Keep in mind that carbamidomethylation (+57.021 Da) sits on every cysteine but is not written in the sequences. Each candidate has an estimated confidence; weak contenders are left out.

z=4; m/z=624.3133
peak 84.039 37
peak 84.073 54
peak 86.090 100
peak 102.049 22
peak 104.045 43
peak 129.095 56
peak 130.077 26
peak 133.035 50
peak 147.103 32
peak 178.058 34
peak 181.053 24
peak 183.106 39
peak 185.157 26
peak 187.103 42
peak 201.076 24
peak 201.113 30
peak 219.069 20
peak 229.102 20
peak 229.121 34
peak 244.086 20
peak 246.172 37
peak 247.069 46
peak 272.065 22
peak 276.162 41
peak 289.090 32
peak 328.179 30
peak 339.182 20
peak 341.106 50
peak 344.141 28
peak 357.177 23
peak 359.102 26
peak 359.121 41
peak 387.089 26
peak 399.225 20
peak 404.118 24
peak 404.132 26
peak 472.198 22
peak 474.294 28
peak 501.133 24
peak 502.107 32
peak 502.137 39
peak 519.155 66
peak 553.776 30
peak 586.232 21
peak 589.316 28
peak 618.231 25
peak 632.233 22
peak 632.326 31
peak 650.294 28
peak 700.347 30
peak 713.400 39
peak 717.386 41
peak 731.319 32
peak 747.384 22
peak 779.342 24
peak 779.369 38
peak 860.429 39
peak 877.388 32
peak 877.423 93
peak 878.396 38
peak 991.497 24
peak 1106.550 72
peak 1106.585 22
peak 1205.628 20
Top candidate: MDFKQEVLDVLAEVCQDDIVK
Assignment confidence: 90%
Modifications: only the fixed ones | Theoretical neutral mass: 2493.2131 Da | Intensity explained: 15% | Protein: D-alanyl carrier protein (dltC, P39579) | Location: 1-21 | Measured neutral mass: 2493.224 Da
Ion assignments: 474.294 (y4); 589.316 (y5); 650.294 (b5); 700.347 (y6-NH3); 717.386 (y6); 779.342 (b6); 877.423 (y7); 878.396 (b7); 991.497 (b8)

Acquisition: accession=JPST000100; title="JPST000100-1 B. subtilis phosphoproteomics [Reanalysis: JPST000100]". The sample material stems from Bacillus subtilis. Protein digestion was performed with trypsin. The instrument was TripleTOF 5600.